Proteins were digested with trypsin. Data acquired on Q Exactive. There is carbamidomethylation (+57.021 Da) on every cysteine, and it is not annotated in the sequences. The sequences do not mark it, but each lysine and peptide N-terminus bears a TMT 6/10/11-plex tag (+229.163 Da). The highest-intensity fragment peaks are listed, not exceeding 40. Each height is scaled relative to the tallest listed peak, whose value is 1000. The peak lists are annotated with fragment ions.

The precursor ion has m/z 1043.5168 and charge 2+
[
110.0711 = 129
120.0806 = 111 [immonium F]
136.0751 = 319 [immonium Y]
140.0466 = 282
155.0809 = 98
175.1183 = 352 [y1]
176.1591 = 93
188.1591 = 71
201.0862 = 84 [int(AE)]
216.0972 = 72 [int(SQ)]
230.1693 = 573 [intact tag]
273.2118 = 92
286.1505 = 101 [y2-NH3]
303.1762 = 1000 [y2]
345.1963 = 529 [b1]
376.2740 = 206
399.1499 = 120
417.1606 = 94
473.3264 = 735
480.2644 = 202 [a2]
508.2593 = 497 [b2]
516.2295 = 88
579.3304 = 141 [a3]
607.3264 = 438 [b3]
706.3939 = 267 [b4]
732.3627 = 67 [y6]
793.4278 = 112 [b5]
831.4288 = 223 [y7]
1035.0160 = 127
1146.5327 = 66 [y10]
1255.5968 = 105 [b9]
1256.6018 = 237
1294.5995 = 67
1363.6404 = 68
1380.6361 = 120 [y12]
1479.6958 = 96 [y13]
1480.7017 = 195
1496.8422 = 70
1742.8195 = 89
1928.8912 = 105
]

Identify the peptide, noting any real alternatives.
1) DYVVSFAEDVVSQDQR, probability 99%

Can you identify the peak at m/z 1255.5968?
The signal at m/z 1255.5968 is annotated b9: the first 9 residues (DYVVSFAED), charge 1+.

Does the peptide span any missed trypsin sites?
Missed sites: 0.

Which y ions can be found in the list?
y1, y2, y6, y7, y10, y12 and y13.